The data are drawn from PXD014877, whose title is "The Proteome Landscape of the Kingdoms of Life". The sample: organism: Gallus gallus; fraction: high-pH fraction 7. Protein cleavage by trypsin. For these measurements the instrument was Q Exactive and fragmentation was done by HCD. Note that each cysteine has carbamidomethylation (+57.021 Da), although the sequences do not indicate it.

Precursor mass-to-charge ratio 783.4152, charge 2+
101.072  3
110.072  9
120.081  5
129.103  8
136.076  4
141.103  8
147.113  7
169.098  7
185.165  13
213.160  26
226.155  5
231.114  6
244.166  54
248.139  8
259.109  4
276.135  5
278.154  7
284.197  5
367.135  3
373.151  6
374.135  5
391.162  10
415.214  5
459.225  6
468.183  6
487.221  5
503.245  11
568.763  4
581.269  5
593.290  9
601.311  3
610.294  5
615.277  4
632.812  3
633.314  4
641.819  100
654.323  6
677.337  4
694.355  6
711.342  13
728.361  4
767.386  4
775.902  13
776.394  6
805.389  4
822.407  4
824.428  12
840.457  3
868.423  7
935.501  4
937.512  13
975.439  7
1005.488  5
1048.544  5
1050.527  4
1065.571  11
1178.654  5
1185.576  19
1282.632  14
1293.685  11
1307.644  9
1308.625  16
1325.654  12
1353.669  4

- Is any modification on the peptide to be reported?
  No modifications to list.

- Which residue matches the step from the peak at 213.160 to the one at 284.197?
  Gap 71.037: alanine (A), residue mass 71.037.

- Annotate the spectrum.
  110.072 (imm(H)) | 129.103 (y1-H2O) | 147.113 (y1) | 185.165 (a2) | 213.160 (b2) | 278.154 (y2) | 284.197 (b3) | 415.214 (y3) | 593.290 (y10++) | 601.311 (y5) | 632.812 (y11-H2O++) | 633.314 (y11-H2O++ isotope) | 641.819 (y11++) | 677.337 (y12++) | 975.439 (y8) | 1185.576 (y10) | 1282.632 (y11) | 1353.669 (y12)

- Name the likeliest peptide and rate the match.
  {"VLAPPINMESVHMK": 0.99}

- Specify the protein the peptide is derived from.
  Coatomer subunit delta (ARCN1, Q5ZL57, Gallus gallus), residues 263 to 276.